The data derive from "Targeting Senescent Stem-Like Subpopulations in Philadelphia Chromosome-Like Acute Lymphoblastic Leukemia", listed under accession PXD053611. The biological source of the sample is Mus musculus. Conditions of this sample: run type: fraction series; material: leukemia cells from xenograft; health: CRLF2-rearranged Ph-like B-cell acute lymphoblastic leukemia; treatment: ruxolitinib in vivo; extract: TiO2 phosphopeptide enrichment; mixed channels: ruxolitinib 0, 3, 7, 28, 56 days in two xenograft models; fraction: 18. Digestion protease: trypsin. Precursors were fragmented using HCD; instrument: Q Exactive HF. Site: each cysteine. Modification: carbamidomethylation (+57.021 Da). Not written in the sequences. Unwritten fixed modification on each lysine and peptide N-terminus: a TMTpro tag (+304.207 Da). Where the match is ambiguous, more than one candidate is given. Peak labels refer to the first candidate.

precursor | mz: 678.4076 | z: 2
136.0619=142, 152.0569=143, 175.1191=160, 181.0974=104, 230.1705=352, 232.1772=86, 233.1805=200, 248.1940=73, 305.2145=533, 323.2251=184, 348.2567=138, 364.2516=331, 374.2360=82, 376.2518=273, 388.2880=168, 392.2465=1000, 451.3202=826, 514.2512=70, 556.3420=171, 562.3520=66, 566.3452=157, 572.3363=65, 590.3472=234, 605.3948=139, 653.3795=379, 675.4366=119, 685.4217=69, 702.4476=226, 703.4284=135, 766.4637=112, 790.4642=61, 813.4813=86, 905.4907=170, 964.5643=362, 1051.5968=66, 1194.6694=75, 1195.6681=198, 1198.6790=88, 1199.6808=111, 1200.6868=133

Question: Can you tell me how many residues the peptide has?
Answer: It contains 7 residues.

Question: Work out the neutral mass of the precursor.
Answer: 1354.801 Da, found by subtracting 1.00728 from the m/z and multiplying the difference by 2.

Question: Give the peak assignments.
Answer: 451.32 -> y1; 566.35 -> y2; 653.38 -> y3; 766.46 -> y4; 964.56 -> y6; 392.25 -> b1; 590.35 -> b3; 703.43 -> b4; 790.46 -> b5; 905.49 -> b6; 572.34 -> b3-H2O; 685.42 -> b4-H2O; 364.25 -> a1; 562.35 -> a3; 675.44 -> a4; 514.25 -> internal PTISD; 305.21 -> tag ion

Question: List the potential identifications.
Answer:
1) SPTISDK | secure, 98%

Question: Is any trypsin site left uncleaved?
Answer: Count: 0.

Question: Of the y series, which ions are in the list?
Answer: y1, y2, y3, y4 and y6.